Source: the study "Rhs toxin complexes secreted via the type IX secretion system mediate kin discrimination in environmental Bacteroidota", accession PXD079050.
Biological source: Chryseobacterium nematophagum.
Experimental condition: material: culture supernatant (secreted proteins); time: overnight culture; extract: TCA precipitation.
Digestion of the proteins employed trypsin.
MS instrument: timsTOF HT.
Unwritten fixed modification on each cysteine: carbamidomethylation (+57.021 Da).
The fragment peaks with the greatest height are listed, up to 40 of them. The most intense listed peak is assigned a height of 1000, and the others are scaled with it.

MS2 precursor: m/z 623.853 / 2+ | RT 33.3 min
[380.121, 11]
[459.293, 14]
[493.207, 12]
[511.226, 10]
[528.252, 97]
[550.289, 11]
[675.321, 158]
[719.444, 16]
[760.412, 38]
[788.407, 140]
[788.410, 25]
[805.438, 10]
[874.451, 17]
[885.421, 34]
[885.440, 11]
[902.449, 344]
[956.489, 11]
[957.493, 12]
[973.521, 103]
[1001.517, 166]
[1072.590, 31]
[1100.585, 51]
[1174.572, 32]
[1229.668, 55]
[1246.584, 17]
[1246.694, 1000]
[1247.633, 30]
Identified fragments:
ion	m/z
y4+	459.293
y6+ +FL	719.444
b5+	528.252
b6+ +F	675.321
b7+ +L	788.407
b8+ +N	902.449
b9+ +V	1001.517
b10+ +V	1100.585
b5-NH3+	511.226
b8-NH3+	885.421
a7+	760.412
a8+	874.451
a9+	973.521
a10+	1072.590
p+	1246.694
Match: RQGADFLNVVK
Assignment confidence: very high
Monoisotopic mass: 1245.6830 Da
Matched intensity: 90%
Cleavages seen: 6 of 10
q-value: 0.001
From protein: Elongation factor G (fusA, A0A3M7LG00)
Residues: 150-160
Taxon: Chryseobacterium nematophagum
Order taken from the database: R1-D5